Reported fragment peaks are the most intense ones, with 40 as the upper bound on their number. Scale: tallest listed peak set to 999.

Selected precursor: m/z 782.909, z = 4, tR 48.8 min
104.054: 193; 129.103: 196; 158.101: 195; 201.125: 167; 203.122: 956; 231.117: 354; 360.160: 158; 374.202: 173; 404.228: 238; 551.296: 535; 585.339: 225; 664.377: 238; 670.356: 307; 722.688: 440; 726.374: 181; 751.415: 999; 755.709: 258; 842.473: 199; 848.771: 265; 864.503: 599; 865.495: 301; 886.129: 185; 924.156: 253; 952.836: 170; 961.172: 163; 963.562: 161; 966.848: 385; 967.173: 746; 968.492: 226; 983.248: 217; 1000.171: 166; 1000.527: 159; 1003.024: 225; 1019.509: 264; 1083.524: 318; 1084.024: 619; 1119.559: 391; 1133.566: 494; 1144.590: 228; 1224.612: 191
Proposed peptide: MVELLKQPQYKPMNVAEQVISLFAGTR, carrying a calcium ion in place of two protons (+37.947 Da) at an undetermined site, 0.40
Matched peaks:
104.054: 193 [immonium M]; 129.103: 196 [unassigned]; 158.101: 195 [unassigned]; 201.125: 167 [int IS]; 203.122: 956 [a2]; 231.117: 354 [b2]; 360.160: 158 [b3]; 374.202: 173 [unassigned]; 404.228: 238 [y4]; 551.296: 535 [y5]; 585.339: 225 [unassigned]; 664.377: 238 [y6]; 670.356: 307 [unassigned]; 722.688: 440 [b18(3+)]; 726.374: 181 [unassigned]; 751.415: 999 [y7]; 755.709: 258 [b19(3+)]; 842.473: 199 [b7]; 848.771: 265 [unassigned]; 864.503: 599 [y8]; 865.495: 301 [unassigned]; 886.129: 185 [y23(3+)]; 924.156: 253 [unassigned]; 952.836: 170 [unassigned]; 961.172: 163 [unassigned]; 963.562: 161 [y9]; 966.848: 385 [y25(3+)]; 967.173: 746 [unassigned]; 968.492: 226 [unassigned]; 983.248: 217 [unassigned]; 1000.171: 166 [unassigned]; 1000.527: 159 [unassigned]; 1003.024: 225 [unassigned]; 1019.509: 264 [b17(2+)]; 1083.524: 318 [b18(2+)]; 1084.024: 619 [b18(2+) iso1]; 1119.559: 391 [unassigned]; 1133.566: 494 [unassigned]; 1144.590: 228 [unassigned]; 1224.612: 191 [b21-NH3(2+)]

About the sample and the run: Sample conditions: material: cells; genotype: wild type; treatment: electron donor: ethanol; dose: 20 mM; medium: sulfate basal medium with cobalt and vitamin B12; time: mid-exponential phase. Digest: trypsin. Spectra from Orbitrap Exploris 480, fragmentation method HCD.